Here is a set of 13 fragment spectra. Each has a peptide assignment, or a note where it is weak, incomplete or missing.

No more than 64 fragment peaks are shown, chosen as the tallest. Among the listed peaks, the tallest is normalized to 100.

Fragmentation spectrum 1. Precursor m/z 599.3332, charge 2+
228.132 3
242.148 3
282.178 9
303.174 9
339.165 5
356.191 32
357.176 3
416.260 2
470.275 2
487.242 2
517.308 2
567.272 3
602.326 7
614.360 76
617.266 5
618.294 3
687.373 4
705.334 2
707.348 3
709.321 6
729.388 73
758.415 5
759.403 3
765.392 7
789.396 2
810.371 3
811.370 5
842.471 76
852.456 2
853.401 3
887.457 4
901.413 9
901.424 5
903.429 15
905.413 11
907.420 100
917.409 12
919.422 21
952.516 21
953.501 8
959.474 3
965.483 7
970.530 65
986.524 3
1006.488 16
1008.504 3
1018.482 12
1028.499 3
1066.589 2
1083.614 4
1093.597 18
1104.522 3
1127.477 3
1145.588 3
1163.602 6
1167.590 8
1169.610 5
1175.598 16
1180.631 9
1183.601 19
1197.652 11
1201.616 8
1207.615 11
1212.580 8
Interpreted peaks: {"b2": 228.132, "b3-NH3": 339.165, "b3": 356.191, "y7": 842.471, "y8-H2O": 952.516, "y8-NH3": 953.501, "y8": 970.530, "y9-NH3": 1066.589, "y9": 1083.614, "p": 1197.652}
Proposed sequence: NLQSLHM(ox)LLI (confidence 0.85) / something unlisted (confidence 0.15)

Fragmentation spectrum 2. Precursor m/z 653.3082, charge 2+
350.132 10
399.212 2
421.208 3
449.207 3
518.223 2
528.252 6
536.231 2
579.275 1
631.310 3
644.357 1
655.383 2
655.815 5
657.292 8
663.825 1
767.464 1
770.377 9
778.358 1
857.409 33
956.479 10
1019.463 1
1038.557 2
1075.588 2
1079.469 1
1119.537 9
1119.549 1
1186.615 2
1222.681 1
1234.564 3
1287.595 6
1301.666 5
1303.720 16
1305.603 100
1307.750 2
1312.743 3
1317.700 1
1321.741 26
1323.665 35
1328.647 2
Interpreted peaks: {"b3": 350.132, "y3": 399.212, "a4": 421.208, "b4": 449.207, "b5-H2O": 518.223, "y4": 528.252, "b5": 536.231, "b6-H2O": 631.310, "y5": 657.292, "y6": 770.377, "b7": 778.358, "y7": 857.409, "y8": 956.479, "y9": 1119.537, "y10": 1234.564, "p": 1305.603}
Proposed sequence: ADYVSLEEHSR (confidence 0.99)

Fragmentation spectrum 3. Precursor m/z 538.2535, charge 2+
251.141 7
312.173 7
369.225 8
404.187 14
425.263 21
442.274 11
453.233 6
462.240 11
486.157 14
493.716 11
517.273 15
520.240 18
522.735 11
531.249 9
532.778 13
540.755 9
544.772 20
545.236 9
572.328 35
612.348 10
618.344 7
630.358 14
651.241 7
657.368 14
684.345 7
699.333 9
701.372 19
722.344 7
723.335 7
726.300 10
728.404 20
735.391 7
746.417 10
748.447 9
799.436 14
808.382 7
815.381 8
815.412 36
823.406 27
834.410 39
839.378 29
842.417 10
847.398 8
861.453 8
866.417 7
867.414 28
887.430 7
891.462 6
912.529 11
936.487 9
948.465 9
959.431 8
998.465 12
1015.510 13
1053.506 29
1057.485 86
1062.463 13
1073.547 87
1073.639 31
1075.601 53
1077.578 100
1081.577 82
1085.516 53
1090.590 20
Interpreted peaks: {"y2": 312.173, "y3": 425.263, "b4-H2O": 486.157, "y4": 572.328, "b5": 651.241, "y5-NH3": 684.345, "y5": 701.372, "y6": 815.412}
Proposed sequence: EMNEFIHR (confidence 0.90)

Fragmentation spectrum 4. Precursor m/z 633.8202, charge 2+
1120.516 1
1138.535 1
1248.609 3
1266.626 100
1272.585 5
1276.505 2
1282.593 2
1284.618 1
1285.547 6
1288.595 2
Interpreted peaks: {"b9": 1120.516, "p": 1266.626}
Proposed sequence: IADREDEYKK (confidence 0.60) / something unlisted (confidence 0.40)

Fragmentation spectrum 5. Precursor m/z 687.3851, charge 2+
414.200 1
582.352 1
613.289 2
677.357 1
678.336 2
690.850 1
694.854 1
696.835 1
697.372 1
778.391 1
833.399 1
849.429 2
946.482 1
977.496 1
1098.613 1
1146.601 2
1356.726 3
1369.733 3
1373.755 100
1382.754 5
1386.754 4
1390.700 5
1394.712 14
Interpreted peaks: {"y7": 833.399, "y8": 946.482, "b10": 1098.613, "y10": 1146.601, "p": 1373.755}
Proposed sequence: KVSLLQNESVEK (confidence 0.90)

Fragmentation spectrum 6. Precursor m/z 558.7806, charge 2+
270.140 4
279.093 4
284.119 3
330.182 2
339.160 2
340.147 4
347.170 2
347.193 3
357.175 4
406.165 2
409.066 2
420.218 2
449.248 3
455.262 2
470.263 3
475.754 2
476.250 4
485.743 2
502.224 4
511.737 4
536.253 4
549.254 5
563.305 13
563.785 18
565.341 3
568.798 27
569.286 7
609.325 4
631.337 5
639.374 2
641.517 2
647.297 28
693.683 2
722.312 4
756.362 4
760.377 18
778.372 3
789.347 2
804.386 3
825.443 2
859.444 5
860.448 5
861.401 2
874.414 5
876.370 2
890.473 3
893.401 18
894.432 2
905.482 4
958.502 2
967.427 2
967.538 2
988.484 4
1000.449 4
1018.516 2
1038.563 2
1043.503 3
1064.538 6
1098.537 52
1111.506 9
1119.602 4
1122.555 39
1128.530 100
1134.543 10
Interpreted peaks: {"b3-H2O": 339.160, "b3-NH3": 340.147, "y3": 347.193, "b3": 357.175, "b4": 470.263, "y9-H2O^2": 485.743, "y6": 647.297, "y7": 760.377, "y8": 859.444, "y8 iso1": 860.448, "y9": 988.484}
Proposed sequence: QEVIGDQAEK (confidence 0.90)

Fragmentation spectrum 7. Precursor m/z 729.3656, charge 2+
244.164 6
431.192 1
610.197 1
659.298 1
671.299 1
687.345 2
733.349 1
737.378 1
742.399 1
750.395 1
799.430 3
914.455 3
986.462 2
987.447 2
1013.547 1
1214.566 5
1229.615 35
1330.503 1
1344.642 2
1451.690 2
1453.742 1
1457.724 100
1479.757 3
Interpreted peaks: {"y2": 244.164, "internal DPFA": 431.192, "b6": 659.298, "y7": 742.399, "y8": 799.430, "y9": 914.455, "b12": 1214.566, "y12": 1229.615, "y13": 1344.642, "p": 1457.724}
Proposed sequence: LDPFADGGKTPDPK (confidence 0.90)

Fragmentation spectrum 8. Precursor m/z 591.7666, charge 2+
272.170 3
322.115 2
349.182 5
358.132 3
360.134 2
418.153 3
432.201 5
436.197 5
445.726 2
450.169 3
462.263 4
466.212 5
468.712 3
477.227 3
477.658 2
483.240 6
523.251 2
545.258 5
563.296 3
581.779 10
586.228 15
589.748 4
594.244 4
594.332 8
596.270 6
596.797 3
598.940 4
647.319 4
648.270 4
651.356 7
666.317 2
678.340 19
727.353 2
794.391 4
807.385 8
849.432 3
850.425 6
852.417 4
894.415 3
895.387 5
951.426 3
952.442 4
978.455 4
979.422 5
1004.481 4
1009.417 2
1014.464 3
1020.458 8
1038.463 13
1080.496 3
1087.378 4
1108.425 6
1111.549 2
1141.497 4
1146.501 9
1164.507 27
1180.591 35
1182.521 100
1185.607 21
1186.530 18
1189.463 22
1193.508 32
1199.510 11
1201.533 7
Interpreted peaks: {"y3": 349.182, "b5-H2O": 358.132, "y4": 462.263, "y6": 678.340, "y7": 807.385, "y8": 894.415, "y9": 951.426, "y10-H2O": 1020.458, "y10": 1038.463, "p": 1182.521}
Proposed sequence: SGSGSESELSSR (confidence 0.90)

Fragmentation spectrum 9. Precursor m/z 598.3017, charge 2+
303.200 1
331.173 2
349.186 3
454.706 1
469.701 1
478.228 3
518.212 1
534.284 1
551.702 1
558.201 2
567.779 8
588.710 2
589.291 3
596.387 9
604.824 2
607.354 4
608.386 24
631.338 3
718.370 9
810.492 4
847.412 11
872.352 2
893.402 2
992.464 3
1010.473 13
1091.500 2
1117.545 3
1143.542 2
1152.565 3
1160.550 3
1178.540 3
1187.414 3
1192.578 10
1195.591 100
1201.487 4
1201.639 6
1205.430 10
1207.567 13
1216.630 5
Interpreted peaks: {"y3": 303.200, "b3-H2O": 331.173, "b3": 349.186, "b4": 478.228, "p-H2O^2": 589.291, "y8": 718.370, "y9": 847.412, "b9": 893.402, "b10": 992.464, "y10": 1010.473, "p": 1195.591}
Proposed sequence: GKYEGASAEVGK (confidence 0.90)

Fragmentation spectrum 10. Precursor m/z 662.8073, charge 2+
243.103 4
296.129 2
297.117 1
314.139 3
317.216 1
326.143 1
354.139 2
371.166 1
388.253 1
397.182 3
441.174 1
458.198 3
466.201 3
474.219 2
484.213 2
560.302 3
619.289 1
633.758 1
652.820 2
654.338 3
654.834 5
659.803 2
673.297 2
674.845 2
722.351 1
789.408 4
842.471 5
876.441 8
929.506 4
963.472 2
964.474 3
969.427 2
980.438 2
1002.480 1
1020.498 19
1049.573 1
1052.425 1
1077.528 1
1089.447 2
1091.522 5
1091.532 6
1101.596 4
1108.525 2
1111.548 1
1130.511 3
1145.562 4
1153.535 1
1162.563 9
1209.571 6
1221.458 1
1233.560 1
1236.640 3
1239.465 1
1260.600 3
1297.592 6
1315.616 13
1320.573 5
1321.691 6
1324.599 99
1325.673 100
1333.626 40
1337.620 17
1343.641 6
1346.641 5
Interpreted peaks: {"b4": 474.219, "y6": 722.351, "y8": 980.438, "y9-NH3": 1091.522, "y9": 1108.525, "y10": 1209.571, "p": 1324.599}
Proposed sequence: DTKEEM(ox)SELAR (confidence 0.90)

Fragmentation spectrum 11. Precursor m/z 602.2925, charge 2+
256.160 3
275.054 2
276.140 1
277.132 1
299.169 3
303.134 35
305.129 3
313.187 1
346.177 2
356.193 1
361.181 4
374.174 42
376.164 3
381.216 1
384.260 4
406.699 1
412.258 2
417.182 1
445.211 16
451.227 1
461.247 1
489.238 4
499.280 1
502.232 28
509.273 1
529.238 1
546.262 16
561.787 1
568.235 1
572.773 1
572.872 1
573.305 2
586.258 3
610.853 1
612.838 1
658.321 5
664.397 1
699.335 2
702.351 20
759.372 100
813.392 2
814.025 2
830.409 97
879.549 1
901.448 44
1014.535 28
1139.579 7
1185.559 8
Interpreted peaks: {"internal AAGV": 299.169, "b2": 303.134, "internal LAAG": 313.187, "a3": 346.177, "y3": 361.181, "b3": 374.174, "y9-H2O^2": 406.699, "b4": 445.211, "y10^2": 451.227, "y4": 489.238, "b5": 502.232, "y5-NH3": 529.238, "y5": 546.262, "y6-NH3": 586.258, "b7": 658.321, "y7": 702.351, "y8": 759.372, "y9": 830.409, "y10": 901.448, "y11": 1014.535}
Proposed sequence: (ac)-M(ox)LAAGVGGQGER (confidence 0.99)

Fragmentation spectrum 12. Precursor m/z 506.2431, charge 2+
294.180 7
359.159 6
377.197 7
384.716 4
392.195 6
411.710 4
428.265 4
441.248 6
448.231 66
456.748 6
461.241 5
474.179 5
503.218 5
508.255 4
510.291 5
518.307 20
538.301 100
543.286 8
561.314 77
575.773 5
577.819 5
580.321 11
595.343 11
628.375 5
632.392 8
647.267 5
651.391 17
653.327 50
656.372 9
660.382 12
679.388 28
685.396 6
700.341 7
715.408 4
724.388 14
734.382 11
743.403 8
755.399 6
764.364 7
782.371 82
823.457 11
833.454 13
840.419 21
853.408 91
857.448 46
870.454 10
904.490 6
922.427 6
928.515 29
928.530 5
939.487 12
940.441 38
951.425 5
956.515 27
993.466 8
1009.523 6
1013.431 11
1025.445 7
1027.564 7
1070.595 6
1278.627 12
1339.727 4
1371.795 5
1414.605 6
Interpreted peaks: {"y2": 294.180, "b4": 359.159, "internal PFF": 392.195, "y3": 441.248, "b5": 474.179, "y4": 538.301, "y5": 653.327, "y6-H2O": 764.364, "y6": 782.371, "y7": 853.408, "y8-H2O": 922.427, "y8": 940.441}
Proposed sequence: ASAEDPFFK (confidence 0.99)

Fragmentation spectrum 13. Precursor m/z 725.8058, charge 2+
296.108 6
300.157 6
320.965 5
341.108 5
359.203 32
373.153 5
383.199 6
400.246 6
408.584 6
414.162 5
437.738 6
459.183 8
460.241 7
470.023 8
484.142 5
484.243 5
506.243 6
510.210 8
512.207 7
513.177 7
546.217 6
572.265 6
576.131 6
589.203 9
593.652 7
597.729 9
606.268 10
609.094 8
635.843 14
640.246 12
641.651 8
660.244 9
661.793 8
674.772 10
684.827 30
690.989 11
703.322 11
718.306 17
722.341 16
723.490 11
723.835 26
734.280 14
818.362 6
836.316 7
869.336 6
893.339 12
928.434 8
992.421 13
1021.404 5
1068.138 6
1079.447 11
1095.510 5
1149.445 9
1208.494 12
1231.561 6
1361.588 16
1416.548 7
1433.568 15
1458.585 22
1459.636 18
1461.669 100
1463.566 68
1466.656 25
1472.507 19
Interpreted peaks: {"y3": 359.203, "b4": 459.183, "b5": 546.217, "y7": 818.362, "y9": 992.421, "y10": 1079.447, "y11": 1208.494}
Proposed sequence: NQESSSDDQTPSR (confidence 0.90)

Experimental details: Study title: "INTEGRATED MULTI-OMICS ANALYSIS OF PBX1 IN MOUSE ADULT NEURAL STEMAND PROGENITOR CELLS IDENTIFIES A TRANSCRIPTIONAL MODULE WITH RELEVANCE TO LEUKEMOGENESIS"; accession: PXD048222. The specimen is from Mus musculus. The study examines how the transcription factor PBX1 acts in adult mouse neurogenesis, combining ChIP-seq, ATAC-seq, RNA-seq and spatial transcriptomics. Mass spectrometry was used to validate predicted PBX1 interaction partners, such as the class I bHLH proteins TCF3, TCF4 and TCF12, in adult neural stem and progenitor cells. Peptides were generated by digestion with trypsin. Spectrometer: timsTOF Pro 2. The software merged each recognised isotope cluster into one peak at charge 1.